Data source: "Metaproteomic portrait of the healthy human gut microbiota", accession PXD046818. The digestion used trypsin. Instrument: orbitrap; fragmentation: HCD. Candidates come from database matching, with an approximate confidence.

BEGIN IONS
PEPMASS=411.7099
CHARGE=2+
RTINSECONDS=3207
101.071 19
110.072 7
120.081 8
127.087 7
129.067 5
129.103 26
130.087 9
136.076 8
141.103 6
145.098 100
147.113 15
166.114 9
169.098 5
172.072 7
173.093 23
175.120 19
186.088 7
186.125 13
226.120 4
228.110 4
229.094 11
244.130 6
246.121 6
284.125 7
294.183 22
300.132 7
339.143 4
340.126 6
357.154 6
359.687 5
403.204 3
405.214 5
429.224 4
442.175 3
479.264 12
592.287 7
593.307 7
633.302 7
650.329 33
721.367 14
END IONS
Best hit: TAGNGQFK (99%)
Elemental formula: C35H55N11O12
Theoretical neutral mass: 821.4032 Da
Precursor mass error: +2.5 ppm
Bond coverage: 6 of 7
Measured neutral mass: 821.405 Da
Interpreted peaks: 101.07 imm Q, 120.08 imm F, 129.07 internal AG, 129.10 y1-H2O, 130.09 y1-NH3, 145.10 a2, 147.11 y1, 172.07 internal GN, 173.09 b2, 186.09 internal GQ, 229.09 internal GNG, 294.18 y2, 300.13 internal NGQ, 357.15 internal GNGQ, 405.21 y3-NH3, 479.26 y4, 593.31 y5, 633.30 y6-NH3, 650.33 y6, 721.37 y7